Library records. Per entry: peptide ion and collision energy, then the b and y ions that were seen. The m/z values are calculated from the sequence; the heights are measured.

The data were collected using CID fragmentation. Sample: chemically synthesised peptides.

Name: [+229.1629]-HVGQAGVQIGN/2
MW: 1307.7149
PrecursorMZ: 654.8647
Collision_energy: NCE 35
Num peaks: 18
303.1663 40 y3
361.7110 30 b5^2
367.2291 40 b1
390.2217 120 b6^2
431.2249 50 y4
439.7559 160 b7^2
466.2975 60 b2
503.7852 999 b8^2
523.3190 30 b3
560.3273 559 b9^2
587.3148 20 y6
588.8380 310 b10^2
722.4147 70 b5
779.4362 40 b6
843.4319 20 y9
878.5046 250 b7
942.5003 10 y10
1006.5632 130 b8

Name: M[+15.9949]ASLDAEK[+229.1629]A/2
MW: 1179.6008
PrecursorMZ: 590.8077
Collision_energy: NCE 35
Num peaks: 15
219.0798 150 b2
306.1118 60 b3
419.1959 50 b4
447.3128 310 y2
481.7714 40 y7^2
517.2900 30 y8^2
534.2228 170 b5
546.2839 999 b8^2
576.3555 290 y3
605.2599 50 b6
647.3926 270 y4
734.3026 100 b7
762.4195 430 y5
875.5035 210 y6
962.5356 190 y7

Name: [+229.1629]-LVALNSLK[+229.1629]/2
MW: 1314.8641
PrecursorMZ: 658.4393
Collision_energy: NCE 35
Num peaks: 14
343.2543 759 b1
376.2757 490 y1
442.3227 749 b2
489.3598 240 y2
513.3598 649 b3
576.3918 370 y3
626.4438 539 b4
690.4348 649 y4
740.4868 270 b5
803.5188 559 y5
827.5188 240 b6
874.5559 999 y6
940.6029 190 b7
973.6243 819 y7